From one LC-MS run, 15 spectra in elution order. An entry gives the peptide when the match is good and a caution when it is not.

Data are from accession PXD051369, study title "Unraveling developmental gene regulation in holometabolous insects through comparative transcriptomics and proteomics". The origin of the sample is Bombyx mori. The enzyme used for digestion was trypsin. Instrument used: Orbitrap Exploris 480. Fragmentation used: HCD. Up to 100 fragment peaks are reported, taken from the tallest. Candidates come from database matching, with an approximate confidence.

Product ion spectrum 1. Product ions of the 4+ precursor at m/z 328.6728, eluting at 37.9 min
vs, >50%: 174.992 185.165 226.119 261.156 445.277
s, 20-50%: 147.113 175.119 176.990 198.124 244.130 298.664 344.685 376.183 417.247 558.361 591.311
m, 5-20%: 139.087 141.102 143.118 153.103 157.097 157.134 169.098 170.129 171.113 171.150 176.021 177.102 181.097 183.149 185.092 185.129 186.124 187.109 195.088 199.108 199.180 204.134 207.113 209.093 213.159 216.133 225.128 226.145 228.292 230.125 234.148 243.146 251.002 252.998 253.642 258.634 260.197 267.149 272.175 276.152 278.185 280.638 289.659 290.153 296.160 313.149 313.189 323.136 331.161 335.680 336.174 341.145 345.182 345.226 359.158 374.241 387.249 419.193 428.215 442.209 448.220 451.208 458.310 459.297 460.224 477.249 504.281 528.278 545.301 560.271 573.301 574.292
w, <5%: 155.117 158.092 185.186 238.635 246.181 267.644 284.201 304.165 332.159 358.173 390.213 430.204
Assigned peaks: y1 +K (147.113); y2 +N (261.156); y3 +D (376.183); y4 +K (504.281); y5 +S (591.311); y5^2 (296.160); y6^2 +P (344.685); y6^3 (230.125); b2 +GK[Carbamidomethyl] (243.146); b3 +F (390.213); b4 +S (477.249); y2-NH3 (244.130); y3-H2O (358.173); y3-NH3 (359.158); y5-H2O (573.301); y5-NH3 (574.292); y6-H2O^2 (335.680); y6-NH3^2 (336.174); b2-NH3 (226.119); b4-NH3 (460.224); internal-SKD-H2O (313.149); internal-PSK (313.189); internal-SKD (331.161); internal-SFP (332.159); internal-SFPS (419.193); internal-PSKD (428.215)
Putative peptide: GK[Carbamidomethyl]FSFPSKDNK (40%); [Carbamidomethyl]-GKFSFPSKDNK (30%); none of these (30%)

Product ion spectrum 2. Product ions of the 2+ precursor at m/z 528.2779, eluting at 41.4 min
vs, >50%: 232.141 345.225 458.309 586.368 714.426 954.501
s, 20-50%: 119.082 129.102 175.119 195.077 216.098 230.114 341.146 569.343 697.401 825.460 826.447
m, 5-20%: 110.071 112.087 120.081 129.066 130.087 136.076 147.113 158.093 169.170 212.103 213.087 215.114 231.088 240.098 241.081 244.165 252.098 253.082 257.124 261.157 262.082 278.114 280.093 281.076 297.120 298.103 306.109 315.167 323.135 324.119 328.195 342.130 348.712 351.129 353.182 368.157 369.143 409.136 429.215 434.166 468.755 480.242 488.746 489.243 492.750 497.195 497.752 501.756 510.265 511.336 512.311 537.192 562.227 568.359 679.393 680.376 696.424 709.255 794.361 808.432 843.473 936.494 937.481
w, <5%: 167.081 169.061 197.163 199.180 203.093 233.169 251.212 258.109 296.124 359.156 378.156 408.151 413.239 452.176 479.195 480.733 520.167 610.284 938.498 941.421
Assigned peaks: y1 +R (175.119); y2 +G (232.141); y3 +I (345.225); y4 +L (458.309); y5 +Q (586.368); y6 +Q[Ammonia-loss] (697.401); y7 +E (826.447); y8 +Q (954.501); b2 +TQ (230.114); b3 +E (359.156); y1-NH3 (158.093); y2-NH3 (215.114); y3-NH3 (328.195); y5-NH3 (569.343); y6-NH3 (680.376); y7-H2O (808.432); y8-H2O (936.494); y8-NH3 (937.481); b2-H2O (212.103); b2-NH3 (213.087); b3-H2O (341.146); b3-NH3 (342.130); b4-H2O (452.176); internal-Q[Ammonia-loss]Q (240.098); internal-EQ[Ammonia-loss] (241.081); internal-QE (258.109); internal-QEQ[Ammonia-loss]-H2O (351.129); internal-Q[Ammonia-loss]QL (353.182); internal-QEQ[Ammonia-loss] (369.143); immonium R-NH3 (112.087)
Putative peptide: TQEQ[Ammonia-loss]QLIGR (75%); none of these (25%)

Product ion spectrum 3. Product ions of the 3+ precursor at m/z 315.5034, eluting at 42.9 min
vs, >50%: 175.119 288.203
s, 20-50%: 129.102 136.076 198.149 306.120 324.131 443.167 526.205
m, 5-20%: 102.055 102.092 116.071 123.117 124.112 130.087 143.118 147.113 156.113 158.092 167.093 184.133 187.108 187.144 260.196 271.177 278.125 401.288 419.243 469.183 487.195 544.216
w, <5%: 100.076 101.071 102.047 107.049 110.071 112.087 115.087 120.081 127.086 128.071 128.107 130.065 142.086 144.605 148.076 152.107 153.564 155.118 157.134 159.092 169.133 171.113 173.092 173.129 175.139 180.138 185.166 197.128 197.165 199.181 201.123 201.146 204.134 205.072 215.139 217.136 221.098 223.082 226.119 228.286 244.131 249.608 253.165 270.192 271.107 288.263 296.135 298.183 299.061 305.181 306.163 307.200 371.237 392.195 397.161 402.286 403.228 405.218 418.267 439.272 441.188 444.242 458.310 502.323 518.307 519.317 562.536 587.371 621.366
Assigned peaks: y1 +R (175.119); y2 +I (288.203); y2^2 (144.605); y3 +L (401.288); y3^2 (201.146); y4 +G (458.310); b2 +EH[Carbamidomethyl] (324.131); b3 +Y (487.195); b4 +G (544.216); y1-NH3 (158.092); y2-H2O (270.192); y2-NH3 (271.177); b2-H2O (306.120); b2-H2O^2 (153.564); b3-H2O (469.183); b4-H2O (526.205); a1 (102.055); a2 (296.135); internal-GL-CO (143.118); internal-GL (171.113); immonium H (110.071); immonium R-NH3 (112.087); immonium Y (136.076)
Putative peptide: EH[Carbamidomethyl]YGLIR (45%); [Carbamidomethyl]-EHYGLIR (10%); none of these (45%)

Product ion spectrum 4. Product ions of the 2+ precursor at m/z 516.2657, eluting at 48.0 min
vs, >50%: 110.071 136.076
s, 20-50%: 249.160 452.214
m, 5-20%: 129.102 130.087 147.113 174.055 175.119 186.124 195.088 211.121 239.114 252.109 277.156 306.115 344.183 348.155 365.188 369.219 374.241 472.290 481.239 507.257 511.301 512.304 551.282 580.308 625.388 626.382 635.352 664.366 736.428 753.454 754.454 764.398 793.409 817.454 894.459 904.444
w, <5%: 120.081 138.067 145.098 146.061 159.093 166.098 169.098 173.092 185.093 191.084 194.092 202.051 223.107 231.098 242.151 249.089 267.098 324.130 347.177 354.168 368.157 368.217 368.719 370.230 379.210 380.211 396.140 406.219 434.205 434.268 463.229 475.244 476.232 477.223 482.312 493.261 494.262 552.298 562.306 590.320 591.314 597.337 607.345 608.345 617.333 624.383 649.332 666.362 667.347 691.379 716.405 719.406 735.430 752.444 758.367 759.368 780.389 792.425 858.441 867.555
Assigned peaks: y1 +K (147.113); y3 +SW[Dioxidation] (452.214); y4 +V (551.282); y5 +L (664.366); y6 +E (793.409); y7 +T (894.459); b2 +HT (239.114); b3 +E (368.157); b4 +L (481.239); b5 +V (580.308); b6 +S (667.347); y1-H2O (129.102); y1-NH3 (130.087); y2-NH3 (348.155); y3-H2O (434.205); b4-H2O (463.229); b6-H2O (649.332); a2 (211.121); parent-H2O^2 (507.257); internal-TEL (344.183); immonium H (110.071); immonium W (159.093)
Putative peptide: HTELVSW[Dioxidation]K (90%)
Monoisotopic mass: 1030.5084 Da; Precursor mass error: +8.2 ppm; Matched intensity: 40%; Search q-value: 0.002; Residues whose order the peaks leave open: none

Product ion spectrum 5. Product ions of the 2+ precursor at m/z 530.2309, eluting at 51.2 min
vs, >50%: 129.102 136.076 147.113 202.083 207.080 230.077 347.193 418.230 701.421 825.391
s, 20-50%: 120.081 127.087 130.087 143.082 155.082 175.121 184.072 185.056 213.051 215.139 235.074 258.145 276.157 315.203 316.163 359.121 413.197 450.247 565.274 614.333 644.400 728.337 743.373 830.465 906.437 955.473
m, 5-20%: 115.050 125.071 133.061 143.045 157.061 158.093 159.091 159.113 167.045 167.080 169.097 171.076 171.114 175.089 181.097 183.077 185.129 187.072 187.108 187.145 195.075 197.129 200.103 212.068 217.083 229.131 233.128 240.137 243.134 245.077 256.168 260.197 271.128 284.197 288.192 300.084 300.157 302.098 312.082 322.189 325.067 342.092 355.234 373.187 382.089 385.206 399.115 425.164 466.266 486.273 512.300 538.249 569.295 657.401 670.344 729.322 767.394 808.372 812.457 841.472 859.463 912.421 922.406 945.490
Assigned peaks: y1 +R (175.121); y2 +F (322.189); y3 +Q (450.247); y4 +N[Deamidated] (565.274); y5 +Y (728.337); y6 +P (825.391); y6^2 (413.197); y7 +S (912.421); b2 +M[Oxidation]S (235.074); y1-NH3 (158.093); y6-NH3 (808.372); b2-CH4SO (171.076); a2 (207.080); immonium F (120.081); immonium Y (136.076)
Putative peptide: M[Oxidation]SPYN[Deamidated]QFR (98%)
Monoisotopic mass: 1058.4491 Da; Precursor mass error: -1.8 ppm; Matched intensity: 21%; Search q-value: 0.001; Species: Bombyx mori; Residues whose order the peaks leave open: none

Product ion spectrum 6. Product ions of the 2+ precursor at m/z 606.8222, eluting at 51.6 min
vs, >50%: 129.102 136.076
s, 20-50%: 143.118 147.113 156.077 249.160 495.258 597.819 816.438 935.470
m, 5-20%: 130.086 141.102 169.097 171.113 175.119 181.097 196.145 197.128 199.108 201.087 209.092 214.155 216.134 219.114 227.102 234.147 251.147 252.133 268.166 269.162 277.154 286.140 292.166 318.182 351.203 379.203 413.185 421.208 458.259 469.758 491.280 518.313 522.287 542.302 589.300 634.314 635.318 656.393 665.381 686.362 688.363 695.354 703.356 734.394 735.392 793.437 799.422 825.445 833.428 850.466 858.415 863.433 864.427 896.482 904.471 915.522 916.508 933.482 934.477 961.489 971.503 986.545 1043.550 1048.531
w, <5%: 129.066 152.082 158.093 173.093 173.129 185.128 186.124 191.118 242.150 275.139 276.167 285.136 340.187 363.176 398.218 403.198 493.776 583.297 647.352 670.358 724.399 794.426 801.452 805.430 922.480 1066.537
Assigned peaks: no ion series assigned
Putative peptide: no peptide assigned

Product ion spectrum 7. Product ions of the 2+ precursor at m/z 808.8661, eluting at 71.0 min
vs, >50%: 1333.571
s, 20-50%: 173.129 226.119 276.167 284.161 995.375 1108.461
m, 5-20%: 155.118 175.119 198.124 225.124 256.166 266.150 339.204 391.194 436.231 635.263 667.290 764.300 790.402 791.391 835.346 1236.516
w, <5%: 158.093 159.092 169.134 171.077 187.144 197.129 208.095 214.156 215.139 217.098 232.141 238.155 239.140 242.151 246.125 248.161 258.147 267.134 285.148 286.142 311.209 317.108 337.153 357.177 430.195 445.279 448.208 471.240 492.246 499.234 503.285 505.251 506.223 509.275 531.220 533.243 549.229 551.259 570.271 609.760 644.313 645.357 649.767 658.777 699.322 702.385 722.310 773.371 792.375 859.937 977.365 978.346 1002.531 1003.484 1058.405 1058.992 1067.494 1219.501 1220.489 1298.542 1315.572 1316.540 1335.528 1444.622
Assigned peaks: y1 +R (175.119); y2 +T (276.167); y3 +D (391.194); y4 +D (506.223); y5 +E (635.263); y6 +E (764.300); y7 +A (835.346); y8 +C[Carbamidomethyl] (995.375); y9 +I (1108.461); y10 +Q (1236.516); y11 +P (1333.571); y11^2 (667.290); b2 +[Acetyl]-IQ (284.161); b4 +PQ (509.275); y1-NH3 (158.093); y8-H2O (977.365); y8-NH3 (978.346); y10-NH3 (1219.501); y10-H2O^2 (609.760); y11-H2O (1315.572); y11-NH3 (1316.540); y11-NH3^2 (658.777); y12-H2O^2 (722.310); b2-H2O (266.150); b2-NH3 (267.134); b4-NH3 (492.246); a2 (256.166); internal-QP-CO (198.124); internal-QI-CO (214.156); internal-QP (226.119); internal-QI (242.151); internal-PQI (339.204); internal-PQIC[Carbamidomethyl] (499.234); internal-PQIC[Carbamidomethyl]A (570.271)
Putative peptide: [Acetyl]-IQPQIC[Carbamidomethyl]AEEDDTR (55%); none of these (45%)

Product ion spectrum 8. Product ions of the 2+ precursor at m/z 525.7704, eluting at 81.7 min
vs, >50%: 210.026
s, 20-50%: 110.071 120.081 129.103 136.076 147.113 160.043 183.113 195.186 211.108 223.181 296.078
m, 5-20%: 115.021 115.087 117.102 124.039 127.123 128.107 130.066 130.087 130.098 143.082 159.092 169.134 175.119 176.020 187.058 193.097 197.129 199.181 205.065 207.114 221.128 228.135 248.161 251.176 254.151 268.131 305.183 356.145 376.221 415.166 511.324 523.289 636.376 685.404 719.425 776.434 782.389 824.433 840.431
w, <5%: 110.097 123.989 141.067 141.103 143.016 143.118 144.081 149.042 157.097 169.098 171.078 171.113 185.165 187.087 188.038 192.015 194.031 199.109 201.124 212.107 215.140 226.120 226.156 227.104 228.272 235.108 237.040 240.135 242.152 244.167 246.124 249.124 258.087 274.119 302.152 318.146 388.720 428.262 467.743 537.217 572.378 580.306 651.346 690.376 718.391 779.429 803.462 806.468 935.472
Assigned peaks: y1 +K (147.113); y2 +T (248.161); y3 +G (305.183); y4 +A (376.221); y5 +F (523.289); y6 +L (636.376); y8 +GM[Oxidation] (840.431); b2 +VQ[Ammonia-loss] (211.108); b3 +G (268.131); b4 +M[Oxidation] (415.166); y1-H2O (129.103); y1-NH3 (130.087); y8-CH4SO (776.434); b2-H2O (193.097); a2 (183.113); a3 (240.135); internal-GM[Oxidation]L (318.146); immonium F (120.081)
Putative peptide: VQ[Ammonia-loss]GM[Oxidation]LFAGTK (75%); none of these (25%)

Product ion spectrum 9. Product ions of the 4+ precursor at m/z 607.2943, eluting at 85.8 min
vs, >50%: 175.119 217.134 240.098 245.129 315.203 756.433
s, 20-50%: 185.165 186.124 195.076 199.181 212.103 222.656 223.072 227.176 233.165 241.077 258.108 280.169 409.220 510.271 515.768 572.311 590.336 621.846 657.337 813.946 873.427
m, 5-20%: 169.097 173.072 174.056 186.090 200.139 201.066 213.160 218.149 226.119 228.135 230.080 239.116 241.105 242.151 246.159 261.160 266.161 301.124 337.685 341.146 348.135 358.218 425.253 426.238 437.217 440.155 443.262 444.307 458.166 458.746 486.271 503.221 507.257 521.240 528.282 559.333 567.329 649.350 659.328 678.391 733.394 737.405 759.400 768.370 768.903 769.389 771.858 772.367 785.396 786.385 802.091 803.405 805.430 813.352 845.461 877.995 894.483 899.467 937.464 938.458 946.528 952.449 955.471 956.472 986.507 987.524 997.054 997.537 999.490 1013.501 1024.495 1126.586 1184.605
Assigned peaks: y1 +R (175.119); y2 +A (246.159); y3 +Y (409.220); y4 +T (510.271); y5 +F (657.337); y6 +Q (785.396); y8 +DV (999.490); y9 +K[Carbamidomethyl] (1184.605); y10^2 +I (649.350); b2 +DN (230.080); b4 +KY (521.240); b6 +YE (813.352); b12^2 (771.858); y6-NH3 (768.370); b3-NH3 (341.146); b4-H2O (503.221); b12^2 13C (772.367)
Putative peptide: DNKYYEANMIK[Carbamidomethyl]DVQFTYAR (75%); none of these (25%)

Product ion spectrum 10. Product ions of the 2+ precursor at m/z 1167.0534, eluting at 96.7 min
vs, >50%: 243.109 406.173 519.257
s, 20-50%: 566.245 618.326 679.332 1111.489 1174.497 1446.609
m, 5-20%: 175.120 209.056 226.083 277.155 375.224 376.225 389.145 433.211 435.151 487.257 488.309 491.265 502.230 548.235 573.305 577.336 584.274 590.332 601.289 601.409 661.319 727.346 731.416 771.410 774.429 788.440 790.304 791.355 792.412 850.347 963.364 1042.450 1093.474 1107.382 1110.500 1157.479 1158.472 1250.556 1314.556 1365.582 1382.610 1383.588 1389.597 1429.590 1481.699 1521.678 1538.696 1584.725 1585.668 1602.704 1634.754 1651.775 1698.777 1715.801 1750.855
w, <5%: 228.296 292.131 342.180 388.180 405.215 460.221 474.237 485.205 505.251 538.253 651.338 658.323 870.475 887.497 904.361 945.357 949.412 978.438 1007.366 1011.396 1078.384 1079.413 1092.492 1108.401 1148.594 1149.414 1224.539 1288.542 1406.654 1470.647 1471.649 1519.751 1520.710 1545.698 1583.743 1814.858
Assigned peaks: y7 (791.355); y11 (1174.497); y12 +N (1288.542); y13 +T (1389.597); y14 +G (1446.609); y15 +V (1545.698); y16 +G (1602.704); y17 +L (1715.801); y18 +V (1814.858); b2 +NQ (243.109); b3 +Y (406.173); b4 +L (519.257); b5 +V (618.326); b6 +L (731.416); b7 +G (788.440); b8 +V (887.497); y11-CH4SO (1110.500); y11-NH3 (1157.479); y12-CH4SO (1224.539); y14-CH4SO (1382.610); y14-NH3 (1429.590); y16-CH4SO (1538.696); y16-NH3 (1585.668); y17-NH3 (1698.777); y18-CH4SO (1750.855); b2-NH3 (226.083); b3-NH3 (389.145); b4-NH3 (502.230); b7-NH3 (771.410); b8-NH3 (870.475); a4 (491.265); a5 (590.332); internal-YL (277.155); internal-QY (292.131); internal-YLV (376.225); internal-QYL (405.215)
Putative peptide: NQYLVLGVGTNPNGDHM[Oxidation]AFGVN (90%); NQYLVLGVGTNPNGDH[Oxidation]MAFGVN (5%)
Monoisotopic mass: 2332.0906 Da; Precursor mass error: +0.7 ppm; Matched intensity: 57%; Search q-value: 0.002; Termini: one end was not made by the enzyme; Residues whose order the peaks leave open: N1-Q2, P12-D15, H16-N22

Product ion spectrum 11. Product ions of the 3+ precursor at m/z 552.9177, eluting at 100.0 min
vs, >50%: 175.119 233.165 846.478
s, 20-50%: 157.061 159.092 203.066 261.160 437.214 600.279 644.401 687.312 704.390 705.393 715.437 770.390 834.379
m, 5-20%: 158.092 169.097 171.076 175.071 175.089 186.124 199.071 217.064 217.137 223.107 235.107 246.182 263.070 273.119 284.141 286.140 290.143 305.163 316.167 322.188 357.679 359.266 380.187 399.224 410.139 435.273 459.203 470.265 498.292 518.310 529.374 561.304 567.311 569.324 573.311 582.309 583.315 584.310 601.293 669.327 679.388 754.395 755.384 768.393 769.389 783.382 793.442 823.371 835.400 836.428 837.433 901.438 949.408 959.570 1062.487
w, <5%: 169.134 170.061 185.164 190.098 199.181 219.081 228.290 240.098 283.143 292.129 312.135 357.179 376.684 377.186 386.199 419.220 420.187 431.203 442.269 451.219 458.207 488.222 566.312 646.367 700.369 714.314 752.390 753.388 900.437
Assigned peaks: y1 +R (175.119); y2 +D (290.143); y3 +F (437.214); y4 +Y (600.279); y5 +S (687.312); y6 +F (834.379); y7 +D (949.408); y8 +I (1062.487); b2 +M[Oxidation]D (263.070); b3 +F (410.139); b6 +K[Carbamidomethyl]ID (823.371); y1-NH3 (158.092); y2-NH3 (273.119); y3-NH3 (420.187); y4-NH3^2 (292.129); b2-CH4SO (199.071); internal-DFK[Carbamidomethyl]I (561.304)
Putative peptide: M[Oxidation]DFK[Carbamidomethyl]IDFSYFDR (75%); none of these (25%)

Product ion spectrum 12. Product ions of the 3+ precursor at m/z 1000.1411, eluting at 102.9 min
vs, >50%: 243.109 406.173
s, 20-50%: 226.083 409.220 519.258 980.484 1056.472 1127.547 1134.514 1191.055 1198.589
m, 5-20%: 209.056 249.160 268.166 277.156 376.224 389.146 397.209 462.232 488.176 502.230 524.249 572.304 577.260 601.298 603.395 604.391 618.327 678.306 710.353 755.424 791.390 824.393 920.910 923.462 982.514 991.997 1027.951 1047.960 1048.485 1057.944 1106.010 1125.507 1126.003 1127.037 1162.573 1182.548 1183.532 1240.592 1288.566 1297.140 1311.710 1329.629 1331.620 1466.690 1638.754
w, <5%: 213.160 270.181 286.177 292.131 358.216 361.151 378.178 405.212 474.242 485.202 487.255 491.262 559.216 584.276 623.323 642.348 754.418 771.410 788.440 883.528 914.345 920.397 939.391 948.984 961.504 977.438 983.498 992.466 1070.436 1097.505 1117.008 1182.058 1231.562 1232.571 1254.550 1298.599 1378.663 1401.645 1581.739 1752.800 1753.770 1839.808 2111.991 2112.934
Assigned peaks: y3 +SFR (409.220); y4 +D (524.249); y5 +V (623.323); y6 +S (710.353); y7 +N (824.393); y8 +V (923.462); y8^2 (462.232); y9 +G (980.484); y10 +F (1127.547); y11 +A (1198.589); y12 +M (1329.629); y13 +H (1466.690); y14 +D (1581.739); y15 +G (1638.754); y16 +N (1752.800); y17 +S (1839.808); y18^2 +N (977.438); y19^2 +T (1027.951); y20^2 +G (1056.472); y21^2 +V (1106.010); y22^2 +G (1134.514); y23^2 +L (1191.055); y24^2 +V (1240.592); y25^2 +L (1297.140); y26^2 +Y (1378.663); b2 +NQ (243.109); b3 +Y (406.173); b4 +L (519.258); b5 +V (618.327); b7 +LG (788.440); y20-NH3^2 (1047.960); y22-H2O^2 (1125.507); y22-NH3^2 (1126.003); y23-H2O^2 (1182.058); y23-NH3^2 (1182.548); b2-NH3 (226.083); b3-NH3 (389.146); b4-NH3 (502.230); b5-NH3 (601.298); b7-NH3 (771.410); a3 (378.178); a4 (491.262); internal-LV (213.160); internal-YL-CO (249.160); internal-VLG (270.181); internal-YL (277.156); internal-QY (292.131); internal-YLV (376.224); internal-QYL (405.212)
Putative peptide: NQYLVLGVGTNSNGDHMAFGVNSVDSFR (75%); none of these (25%)

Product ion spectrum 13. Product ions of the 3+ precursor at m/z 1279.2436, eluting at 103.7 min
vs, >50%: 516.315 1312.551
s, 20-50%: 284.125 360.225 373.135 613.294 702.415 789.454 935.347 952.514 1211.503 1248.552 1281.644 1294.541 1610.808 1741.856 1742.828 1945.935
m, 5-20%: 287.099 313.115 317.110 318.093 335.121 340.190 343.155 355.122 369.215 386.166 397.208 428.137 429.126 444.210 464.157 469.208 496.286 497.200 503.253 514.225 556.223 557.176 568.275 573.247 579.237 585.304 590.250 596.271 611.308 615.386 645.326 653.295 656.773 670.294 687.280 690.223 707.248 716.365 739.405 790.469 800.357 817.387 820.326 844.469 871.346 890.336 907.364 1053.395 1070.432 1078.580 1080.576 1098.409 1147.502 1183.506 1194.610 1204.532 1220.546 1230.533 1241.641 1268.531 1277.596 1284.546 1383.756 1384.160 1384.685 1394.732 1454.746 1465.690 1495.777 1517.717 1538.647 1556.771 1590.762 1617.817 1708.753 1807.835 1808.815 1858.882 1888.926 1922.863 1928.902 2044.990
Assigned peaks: y3 +NSD (335.121); y4 +E (464.157); y6 +NE (707.248); y8 +SL (907.364); y9 +Y (1070.432); b7 (820.326); b8 +D (935.347); b9 +Y (1098.409); b10 +L (1211.503); b11 +T (1312.551); b11^2 (656.773); b13 +PE (1538.647); b15 +GL (1708.753); b16 +V (1807.835); b17 +D (1922.863); y3-H2O (317.110); y3-NH3 (318.093); y6-NH3 (690.223); y8-NH3 (890.336); y9-NH3 (1053.395); b6-H2O (687.280); b10-CH4SO (1147.502); b11-CH4SO (1248.552); b11-H2O (1294.541); a10 (1183.506); internal-PEG (284.125); internal-PEL (340.190); internal-NEE (373.135); internal-PEGL (397.208); internal-SLNE (444.210); internal-PELY (503.253); internal-PEGLVD (611.308); internal-PELYAA (645.326)
Putative peptide: M[Oxidation]SGEQRDDYLTPEGLVDKPELYAAAYSLNEENSD (90%)
Monoisotopic mass: 3834.7054 Da; Precursor mass error: +0.9 ppm; Matched intensity: 37%; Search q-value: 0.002; Termini: one end was not made by the enzyme; Residues whose order the peaks leave open: M1-D7, P12-E13, G14-L15, K18-A25, S27-L28, N29-E30, N32-D34

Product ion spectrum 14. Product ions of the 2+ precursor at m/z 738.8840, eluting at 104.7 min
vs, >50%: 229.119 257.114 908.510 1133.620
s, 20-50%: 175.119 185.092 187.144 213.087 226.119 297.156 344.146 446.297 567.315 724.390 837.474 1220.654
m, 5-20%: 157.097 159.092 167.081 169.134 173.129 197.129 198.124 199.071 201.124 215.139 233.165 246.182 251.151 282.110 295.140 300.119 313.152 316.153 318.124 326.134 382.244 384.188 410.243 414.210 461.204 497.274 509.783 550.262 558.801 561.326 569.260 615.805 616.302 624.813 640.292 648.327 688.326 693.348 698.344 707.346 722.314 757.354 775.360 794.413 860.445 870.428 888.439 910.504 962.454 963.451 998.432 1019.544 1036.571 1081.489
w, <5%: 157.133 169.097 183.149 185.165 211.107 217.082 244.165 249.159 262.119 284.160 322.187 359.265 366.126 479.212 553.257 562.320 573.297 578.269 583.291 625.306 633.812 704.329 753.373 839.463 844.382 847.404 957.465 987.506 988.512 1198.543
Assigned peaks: y2 +VK (246.182); y3 +L (359.265); y4 +S (446.297); y5 +D (561.326); y6 +Y (724.390); y7 +I (837.474); y8 +A (908.510); y9 +Q (1036.571); y10 +P (1133.620); y10^2 (567.315); y11 +S (1220.654); b2 +[Delta:H(2)C(2)]-TE (257.114); b3 +S (344.146); b5 +PQ (569.260); b6 +A (640.292); b7 +I (753.373); y9-NH3 (1019.544); y9-H2O^2 (509.783); y10-NH3^2 (558.801); b3-H2O (326.134); a2 (229.119); a3 (316.153); internal-SP-CO (157.097); internal-SP-H2O (167.081); internal-SL-CO (173.129); internal-SP (185.092); internal-PQ-CO (198.124); internal-ES-H2O (199.071); internal-SL (201.124); internal-ES (217.082); internal-PQ (226.119); internal-SPQ-H2O (295.140); internal-PQA (297.156); internal-SPQ (313.152); internal-SPQA (384.188); internal-PQAI (410.243); internal-IYDS (479.212); internal-PQAIYD (688.326)
Putative peptide: [Delta:H(2)C(2)]-TESPQAIYDSLVK (75%); none of these (25%)

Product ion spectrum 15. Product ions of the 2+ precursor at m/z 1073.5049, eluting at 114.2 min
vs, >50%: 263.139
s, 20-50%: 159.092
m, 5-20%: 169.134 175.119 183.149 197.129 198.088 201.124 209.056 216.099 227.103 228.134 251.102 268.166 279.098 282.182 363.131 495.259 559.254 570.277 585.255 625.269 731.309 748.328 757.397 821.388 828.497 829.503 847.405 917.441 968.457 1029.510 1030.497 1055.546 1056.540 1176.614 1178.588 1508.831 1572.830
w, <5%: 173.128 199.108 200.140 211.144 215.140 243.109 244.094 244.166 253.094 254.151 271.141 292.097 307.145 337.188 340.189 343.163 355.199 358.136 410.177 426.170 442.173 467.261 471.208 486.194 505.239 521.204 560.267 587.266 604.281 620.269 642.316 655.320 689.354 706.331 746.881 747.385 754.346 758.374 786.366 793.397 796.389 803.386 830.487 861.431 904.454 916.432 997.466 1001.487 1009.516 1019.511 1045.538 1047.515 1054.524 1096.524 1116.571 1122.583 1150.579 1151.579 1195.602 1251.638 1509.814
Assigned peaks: y3 +M[Oxidation]PF (410.177); y6 +ASG (625.269); y8 +PV (821.388); y9 +F (968.457); b2 +VY (263.139); b4 +NQ (505.239); b5 +D (620.269); b6 +Q (748.328); b7 +V (847.405); b9 +SI (1047.515); y7-H2O (706.331); y8-H2O (803.386); y9-CH4SO (904.454); b9-H2O (1029.510); internal-ASG-H2O (198.088); internal-ASG (216.099); internal-PVA (268.166); internal-SGM[Oxidation] (292.097); internal-DQV (343.163); internal-PVAS (355.199); internal-NQD (358.136); internal-NQDQ (486.194); internal-YNQD (521.204); internal-PVASGM[Oxidation] (559.254)
Putative peptide: VYNQDQVSIMFPVASGM[Oxidation]PF (99%)
Monoisotopic mass: 2144.9911 Da; Precursor mass error: +1.9 ppm; Matched intensity: 35%; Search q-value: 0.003; Termini: one end was not made by the enzyme; Residues whose order the peaks leave open: V1-Y2, N3-Q4, S8-I9, P12-V13, A14-G16, M17-F19